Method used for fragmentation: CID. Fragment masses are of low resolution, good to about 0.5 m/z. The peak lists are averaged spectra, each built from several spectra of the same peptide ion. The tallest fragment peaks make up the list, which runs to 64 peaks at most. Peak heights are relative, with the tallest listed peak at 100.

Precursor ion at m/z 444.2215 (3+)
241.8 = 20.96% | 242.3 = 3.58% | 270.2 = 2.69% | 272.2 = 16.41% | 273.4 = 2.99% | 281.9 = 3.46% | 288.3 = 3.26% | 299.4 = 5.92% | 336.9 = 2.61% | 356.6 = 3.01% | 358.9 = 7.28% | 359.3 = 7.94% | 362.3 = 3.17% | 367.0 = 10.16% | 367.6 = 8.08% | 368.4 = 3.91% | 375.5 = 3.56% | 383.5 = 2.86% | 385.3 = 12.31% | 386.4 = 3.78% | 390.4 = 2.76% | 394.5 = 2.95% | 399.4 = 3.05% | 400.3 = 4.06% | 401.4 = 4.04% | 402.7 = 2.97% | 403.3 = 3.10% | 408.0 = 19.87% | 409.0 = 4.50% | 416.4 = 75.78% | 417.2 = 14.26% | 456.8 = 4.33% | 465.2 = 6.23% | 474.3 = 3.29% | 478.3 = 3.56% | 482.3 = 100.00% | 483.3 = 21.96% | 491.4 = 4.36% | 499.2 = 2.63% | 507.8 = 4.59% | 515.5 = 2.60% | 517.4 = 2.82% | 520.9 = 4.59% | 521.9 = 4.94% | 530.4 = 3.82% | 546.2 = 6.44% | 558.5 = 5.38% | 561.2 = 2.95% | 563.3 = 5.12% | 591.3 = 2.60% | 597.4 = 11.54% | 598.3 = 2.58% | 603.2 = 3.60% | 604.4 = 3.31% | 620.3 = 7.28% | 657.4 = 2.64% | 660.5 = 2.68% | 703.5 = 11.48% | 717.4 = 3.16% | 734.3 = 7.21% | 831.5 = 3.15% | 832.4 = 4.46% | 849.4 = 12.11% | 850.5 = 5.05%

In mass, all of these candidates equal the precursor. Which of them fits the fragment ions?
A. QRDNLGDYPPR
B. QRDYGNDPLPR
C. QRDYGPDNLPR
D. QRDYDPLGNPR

Candidate B: QRDYGNDPLPR. The b and y ions that match come to 4 for A, 15 for B, 13 for C and 6 for D.

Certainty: very high, 99%
Annotation: 272.2 = y2, 385.3 = y3, 482.3 = y4, 241.8 = y4^2, 597.4 = y5, 400.3 = b3, 563.3 = b4, 620.3 = b5, 734.3 = b6, 367.6 = b6^2, 849.4 = b7, 416.4 = b7-18^2, 386.4 = y3 M+1, 483.3 = y4 M+1, 598.3 = y5 M+1, 850.5 = b7 M+1